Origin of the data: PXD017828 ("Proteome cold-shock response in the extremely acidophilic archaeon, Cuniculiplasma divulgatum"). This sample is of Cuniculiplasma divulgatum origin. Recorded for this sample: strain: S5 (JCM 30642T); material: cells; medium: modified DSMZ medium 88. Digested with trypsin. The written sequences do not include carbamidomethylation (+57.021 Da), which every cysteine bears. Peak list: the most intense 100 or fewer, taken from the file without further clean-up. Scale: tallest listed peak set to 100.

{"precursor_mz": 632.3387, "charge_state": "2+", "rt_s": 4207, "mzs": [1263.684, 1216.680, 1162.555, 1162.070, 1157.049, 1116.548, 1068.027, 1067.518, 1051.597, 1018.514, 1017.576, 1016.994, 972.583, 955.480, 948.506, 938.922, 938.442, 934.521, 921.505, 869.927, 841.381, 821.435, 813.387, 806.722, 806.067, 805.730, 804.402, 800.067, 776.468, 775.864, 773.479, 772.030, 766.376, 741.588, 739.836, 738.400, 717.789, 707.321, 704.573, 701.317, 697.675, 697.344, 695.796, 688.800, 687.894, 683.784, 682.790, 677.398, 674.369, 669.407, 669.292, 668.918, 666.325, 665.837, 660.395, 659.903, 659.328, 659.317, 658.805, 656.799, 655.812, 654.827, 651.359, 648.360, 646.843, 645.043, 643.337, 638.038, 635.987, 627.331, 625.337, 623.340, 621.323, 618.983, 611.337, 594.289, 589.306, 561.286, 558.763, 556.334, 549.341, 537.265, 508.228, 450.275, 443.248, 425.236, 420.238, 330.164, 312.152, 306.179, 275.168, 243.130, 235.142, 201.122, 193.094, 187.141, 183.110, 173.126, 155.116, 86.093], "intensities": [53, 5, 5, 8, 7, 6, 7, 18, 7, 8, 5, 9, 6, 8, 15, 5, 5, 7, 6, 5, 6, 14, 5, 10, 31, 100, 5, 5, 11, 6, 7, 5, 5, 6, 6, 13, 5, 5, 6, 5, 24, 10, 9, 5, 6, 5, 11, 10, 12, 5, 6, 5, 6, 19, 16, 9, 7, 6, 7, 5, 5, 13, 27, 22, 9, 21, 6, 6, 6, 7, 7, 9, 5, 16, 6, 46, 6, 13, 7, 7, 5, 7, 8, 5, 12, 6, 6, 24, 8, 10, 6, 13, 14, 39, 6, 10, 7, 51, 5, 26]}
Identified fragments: y5 at 561.29, y6 at 674.37, y7 at 821.44, y8 at 934.52, b3 at 330.16, b4 at 443.25, b3-H2O at 312.15, b4-H2O at 425.24, a2 at 201.12, precursor-H2O++ at 623.34, precursor at 1263.68
Matches:
#1 DLTLFLGEVEK: 0.90
Molecular formula: C58H94N12O19; Bonds covered: 4 of 10; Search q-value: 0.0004; Measured neutral mass: 1262.663 Da